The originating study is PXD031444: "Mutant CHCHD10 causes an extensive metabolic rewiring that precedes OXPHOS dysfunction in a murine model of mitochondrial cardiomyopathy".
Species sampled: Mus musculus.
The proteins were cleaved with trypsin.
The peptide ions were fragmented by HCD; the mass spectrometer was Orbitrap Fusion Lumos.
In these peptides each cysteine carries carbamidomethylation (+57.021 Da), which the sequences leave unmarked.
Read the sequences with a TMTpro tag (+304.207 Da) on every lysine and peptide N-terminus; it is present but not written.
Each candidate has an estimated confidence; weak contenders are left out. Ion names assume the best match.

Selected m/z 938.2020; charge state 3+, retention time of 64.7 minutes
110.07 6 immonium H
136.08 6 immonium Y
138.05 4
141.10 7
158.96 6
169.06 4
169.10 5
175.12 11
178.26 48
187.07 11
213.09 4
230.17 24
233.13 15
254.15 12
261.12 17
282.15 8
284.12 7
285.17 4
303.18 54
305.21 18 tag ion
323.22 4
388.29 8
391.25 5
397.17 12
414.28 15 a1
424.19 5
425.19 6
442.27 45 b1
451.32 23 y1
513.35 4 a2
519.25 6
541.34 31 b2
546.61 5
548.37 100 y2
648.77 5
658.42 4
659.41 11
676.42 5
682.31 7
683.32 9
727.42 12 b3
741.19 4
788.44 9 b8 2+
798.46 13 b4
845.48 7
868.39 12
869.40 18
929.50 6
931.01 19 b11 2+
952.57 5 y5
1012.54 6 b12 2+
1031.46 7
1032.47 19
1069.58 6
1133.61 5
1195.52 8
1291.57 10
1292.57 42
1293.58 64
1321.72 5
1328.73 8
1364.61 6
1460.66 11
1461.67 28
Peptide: HVWASKEELGDYLQPK - almost certain
PTMs: only the fixed ones
Monoisotopic mass: 2811.5741 Da
Precursor mass error: +3.6 ppm
Explained intensity: 34%
Bond coverage: 9 of 15
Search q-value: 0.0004
Taxon: Mus musculus
Observed mass: 2811.584 Da
Order not fixed by the main ion series: S5-E8, L9-D11, L13-Q14